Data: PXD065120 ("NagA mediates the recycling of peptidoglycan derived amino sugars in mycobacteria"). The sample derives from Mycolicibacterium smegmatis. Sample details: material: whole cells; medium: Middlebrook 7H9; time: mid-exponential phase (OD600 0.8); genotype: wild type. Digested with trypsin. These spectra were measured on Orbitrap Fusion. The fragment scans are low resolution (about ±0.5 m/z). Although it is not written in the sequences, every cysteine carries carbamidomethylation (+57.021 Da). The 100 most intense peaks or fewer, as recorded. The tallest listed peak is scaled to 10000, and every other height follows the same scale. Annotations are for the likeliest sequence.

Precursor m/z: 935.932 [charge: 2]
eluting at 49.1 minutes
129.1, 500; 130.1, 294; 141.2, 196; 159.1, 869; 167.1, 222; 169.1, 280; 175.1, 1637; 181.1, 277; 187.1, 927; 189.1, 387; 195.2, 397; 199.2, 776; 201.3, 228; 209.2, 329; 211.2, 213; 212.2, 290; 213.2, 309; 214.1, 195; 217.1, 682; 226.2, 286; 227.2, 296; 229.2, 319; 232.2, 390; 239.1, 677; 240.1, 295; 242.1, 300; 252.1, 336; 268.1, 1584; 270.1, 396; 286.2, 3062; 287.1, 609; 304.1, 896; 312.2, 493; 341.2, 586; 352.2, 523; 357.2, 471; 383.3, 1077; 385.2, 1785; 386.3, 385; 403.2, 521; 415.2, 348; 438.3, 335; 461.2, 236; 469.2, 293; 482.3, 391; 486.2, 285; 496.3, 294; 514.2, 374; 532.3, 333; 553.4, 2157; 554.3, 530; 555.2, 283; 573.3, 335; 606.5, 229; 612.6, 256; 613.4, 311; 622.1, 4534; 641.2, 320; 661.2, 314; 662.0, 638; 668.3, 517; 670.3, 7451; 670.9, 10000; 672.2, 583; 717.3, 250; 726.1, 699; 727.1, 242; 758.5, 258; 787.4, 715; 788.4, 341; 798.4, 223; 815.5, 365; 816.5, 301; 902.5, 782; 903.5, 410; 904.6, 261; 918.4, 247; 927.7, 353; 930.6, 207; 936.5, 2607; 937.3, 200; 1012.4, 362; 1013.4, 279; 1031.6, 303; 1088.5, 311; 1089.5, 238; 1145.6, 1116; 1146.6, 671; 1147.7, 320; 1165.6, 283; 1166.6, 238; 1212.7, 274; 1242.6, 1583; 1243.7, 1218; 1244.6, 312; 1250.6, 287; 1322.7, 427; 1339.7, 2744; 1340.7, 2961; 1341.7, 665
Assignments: 175.1 [y1], 312.2 [y2], 383.3 [y3], 482.3 [y4], 553.4 [y5], 668.3 [y6], 815.5 [y7], 902.5 [y8], 1031.6 [y9], 1088.5 [y10], 1145.6 [y11], 1242.6 [y12], 622.1 [y12++], 1339.7 [y13], 670.3 [y13++], 217.1 [b2], 304.1 [b3], 403.2 [b4], 532.3 [b5], 798.4 [y7-NH3], 1322.7 [y13-NH3], 199.2 [b2-H2O], 286.2 [b3-H2O], 385.2 [b4-H2O], 514.2 [b5-H2O], 189.1 [a2], 554.3 [y5 isotope], 903.5 [y8 isotope], 1089.5 [y10 isotope], 1146.6 [y11 isotope], 1243.7 [y12 isotope]
First choice: DTSVEPPGGESFDAVAHR, probability 99%
Calculated monoisotopic mass: 1869.8493 Da | Bonds covered: 16 of 17 | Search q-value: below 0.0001 | Protein: Phosphoglycerate mutase (MSMEG_4305, A0R094) | Residues: 275-292 | Protein's organism: Mycolicibacterium smegmatis | Neutral mass: 1869.849 Da | Stretches of unproven order: D1-T2